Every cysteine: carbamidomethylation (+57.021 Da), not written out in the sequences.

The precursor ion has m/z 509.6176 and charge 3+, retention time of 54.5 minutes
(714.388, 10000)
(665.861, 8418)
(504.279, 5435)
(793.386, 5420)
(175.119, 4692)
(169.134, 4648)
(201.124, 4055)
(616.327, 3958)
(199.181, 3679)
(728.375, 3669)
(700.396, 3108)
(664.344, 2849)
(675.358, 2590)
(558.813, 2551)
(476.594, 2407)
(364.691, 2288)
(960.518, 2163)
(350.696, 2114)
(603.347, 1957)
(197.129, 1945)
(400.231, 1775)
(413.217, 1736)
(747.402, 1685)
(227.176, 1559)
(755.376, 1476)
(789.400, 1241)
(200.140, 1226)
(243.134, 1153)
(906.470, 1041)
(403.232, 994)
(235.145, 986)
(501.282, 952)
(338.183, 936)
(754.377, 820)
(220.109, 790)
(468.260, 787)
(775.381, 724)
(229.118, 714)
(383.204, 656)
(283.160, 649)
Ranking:
- VPVDRPYPVTVER (0.99)
Elemental formula: C69H111N19O20 | Theoretical neutral mass: 1525.8253 Da | Cleavages seen: 10 of 12 | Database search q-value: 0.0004 | Protein: Putative cuticle protein (BmorCPG13, C0H6E0) | Residues: 311-323 | Taxon: Bombyx mori | Neutral mass: 1525.831 Da
Annotation:
(714.388, 10000) "y12(2+)"
(665.861, 8418) "y11(2+)"
(504.279, 5435) "y4"
(793.386, 5420) "?"
(175.119, 4692) "y1"
(169.134, 4648) "a2"
(201.124, 4055) "int. VT"
(616.327, 3958) "y10(2+)"
(199.181, 3679) "?"
(728.375, 3669) "int. PVDRPY"
(700.396, 3108) "y6"
(664.344, 2849) "?"
(675.358, 2590) "?"
(558.813, 2551) "y9(2+)"
(476.594, 2407) "y12(3+)"
(364.691, 2288) "?"
(960.518, 2163) "y8"
(350.696, 2114) "?"
(603.347, 1957) "y5"
(197.129, 1945) "b2"
(400.231, 1775) "?"
(413.217, 1736) "?"
(747.402, 1685) "?"
(227.176, 1559) "?"
(755.376, 1476) "?"
(789.400, 1241) "?"
(200.140, 1226) "?"
(243.134, 1153) "?"
(906.470, 1041) "?"
(403.232, 994) "y3"
(235.145, 986) "?"
(501.282, 952) "?"
(338.183, 936) "?"
(754.377, 820) "?"
(220.109, 790) "?"
(468.260, 787) "int. PVDR"
(775.381, 724) "?"
(229.118, 714) "int. VE"
(383.204, 656) "?"
(283.160, 649) "?"

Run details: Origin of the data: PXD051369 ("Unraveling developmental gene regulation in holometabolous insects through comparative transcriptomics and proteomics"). The analysed material came from Bombyx mori. Conditions of this sample: material: whole animal; time: pupa, day 3 post-pupation; stage: pupa. Proteins were digested with trypsin. Fragmentation: HCD; instrument: Orbitrap Exploris 480.